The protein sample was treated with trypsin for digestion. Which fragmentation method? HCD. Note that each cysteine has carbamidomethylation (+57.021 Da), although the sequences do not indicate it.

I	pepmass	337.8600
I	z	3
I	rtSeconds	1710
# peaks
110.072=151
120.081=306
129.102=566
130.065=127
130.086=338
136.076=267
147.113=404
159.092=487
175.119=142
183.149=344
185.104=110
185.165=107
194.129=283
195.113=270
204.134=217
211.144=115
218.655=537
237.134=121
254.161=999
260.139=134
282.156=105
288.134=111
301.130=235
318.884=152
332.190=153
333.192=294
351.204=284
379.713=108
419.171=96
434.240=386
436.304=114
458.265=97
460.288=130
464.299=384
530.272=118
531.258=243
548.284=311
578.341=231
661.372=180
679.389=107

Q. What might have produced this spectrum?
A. {"PRPLNTWK": "90%"}

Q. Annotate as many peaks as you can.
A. 147.11 = y1, 333.19 = y2, 434.24 = y3, 548.28 = y4, 661.37 = y5, 379.71 = y6++, 254.16 = b2, 464.30 = b4, 578.34 = b5, 679.39 = b6, 129.10 = y1-H2O, 130.09 = y1-NH3, 530.27 = y4-H2O, 531.26 = y4-NH3, 237.13 = b2-NH3, 436.30 = a4, 332.19 = p-NH3+++, 183.15 = PL-CO internal, 211.14 = PL internal, 260.14 = TW-CO internal, 288.13 = TW internal, 159.09 = immonium W